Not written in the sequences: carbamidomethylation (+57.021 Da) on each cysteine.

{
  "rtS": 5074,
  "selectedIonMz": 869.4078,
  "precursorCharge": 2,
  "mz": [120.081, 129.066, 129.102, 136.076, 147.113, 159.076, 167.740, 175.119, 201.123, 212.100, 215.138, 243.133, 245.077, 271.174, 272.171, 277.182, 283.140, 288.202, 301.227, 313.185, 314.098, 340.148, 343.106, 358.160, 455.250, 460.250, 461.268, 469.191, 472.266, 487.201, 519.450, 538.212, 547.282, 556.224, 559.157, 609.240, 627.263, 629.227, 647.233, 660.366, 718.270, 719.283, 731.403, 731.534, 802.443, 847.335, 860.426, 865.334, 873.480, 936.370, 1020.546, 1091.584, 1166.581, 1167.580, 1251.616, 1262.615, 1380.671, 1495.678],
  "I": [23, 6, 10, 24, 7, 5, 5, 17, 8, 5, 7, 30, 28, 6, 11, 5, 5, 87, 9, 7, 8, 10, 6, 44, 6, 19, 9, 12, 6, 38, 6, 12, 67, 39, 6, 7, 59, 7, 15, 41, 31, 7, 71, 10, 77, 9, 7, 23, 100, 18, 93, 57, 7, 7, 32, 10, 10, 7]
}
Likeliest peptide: (+27.99)-TLDECAFAAAISGDLR, 0.45; alternatively T(+27.99)LDECAFAAAISGDLR, 0.40
Measured neutral mass: 1736.801 Da
Peak annotations under the best match:
175.119: y1
288.202: y2
460.250: y4
547.282: y5
660.366: y6
731.403: y7
802.443: y8
873.480: y9
1020.546: y10
1091.584: y11
1251.616: y12
1495.678: y14
243.133: b2
358.160: b3
487.201: b4
647.233: b5
718.270: b6
865.334: b7
936.370: b8
271.174: y2-NH3
340.148: b3-H2O
469.191: b4-H2O
629.227: b5-H2O
847.335: b7-H2O
215.138: a2
201.123: int(IS)
245.077: int(DE)
120.081: imm. F

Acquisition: The sample was sourced from Segatella baroniae B14. Sample details: strain: B14; material: cells; medium: M2-B. Cleaved with trypsin. Mass spectrometer Q Exactive HF, fragmentation HCD.